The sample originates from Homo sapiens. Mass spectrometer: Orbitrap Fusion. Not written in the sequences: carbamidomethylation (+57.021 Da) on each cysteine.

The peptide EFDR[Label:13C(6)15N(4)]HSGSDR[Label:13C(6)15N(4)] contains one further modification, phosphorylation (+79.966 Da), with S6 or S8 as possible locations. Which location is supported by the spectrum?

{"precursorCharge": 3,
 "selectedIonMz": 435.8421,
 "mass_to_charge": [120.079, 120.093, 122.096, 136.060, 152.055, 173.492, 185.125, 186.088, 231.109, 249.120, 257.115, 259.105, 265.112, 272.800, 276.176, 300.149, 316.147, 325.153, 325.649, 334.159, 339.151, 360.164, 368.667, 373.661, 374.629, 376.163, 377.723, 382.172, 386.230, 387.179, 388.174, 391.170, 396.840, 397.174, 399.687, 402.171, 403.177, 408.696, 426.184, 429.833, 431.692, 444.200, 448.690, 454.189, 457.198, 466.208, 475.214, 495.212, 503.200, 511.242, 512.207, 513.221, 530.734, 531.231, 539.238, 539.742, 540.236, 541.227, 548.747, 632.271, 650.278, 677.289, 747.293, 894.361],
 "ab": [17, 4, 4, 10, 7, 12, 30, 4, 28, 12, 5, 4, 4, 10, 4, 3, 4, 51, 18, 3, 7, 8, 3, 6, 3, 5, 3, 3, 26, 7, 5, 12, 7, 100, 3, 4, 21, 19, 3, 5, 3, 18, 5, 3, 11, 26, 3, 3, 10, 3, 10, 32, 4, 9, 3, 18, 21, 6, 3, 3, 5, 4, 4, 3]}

The modification resides on S6; written in full, EFDR[Label:13C(6)15N(4)]HS[Phospho]GSDR[Label:13C(6)15N(4)]. Compatible with y3 at 387.179 and y4 at 444.200: S6. Not compatible: S8.

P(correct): 98%
Assigned peaks:
y5-H3PO4	513.221
y1	185.125
y8-H3PO4++	466.208
b4-H2O	540.236
precursor-H3PO4+++	403.177
y7-H3PO4++	408.696
y9-H3PO4++	539.742
y4	444.200
immonium F	120.079
a2	249.120
b9-H3PO4++	512.207
b5-H2O++	339.151
y3	387.179
precursor-H2O+++	429.833
y6-H3PO4	650.278
y5-H3PO4++	257.115
b2-H2O	259.105
b5-H2O	677.289
y4-H2O	426.184
y2	300.149
y6++	374.629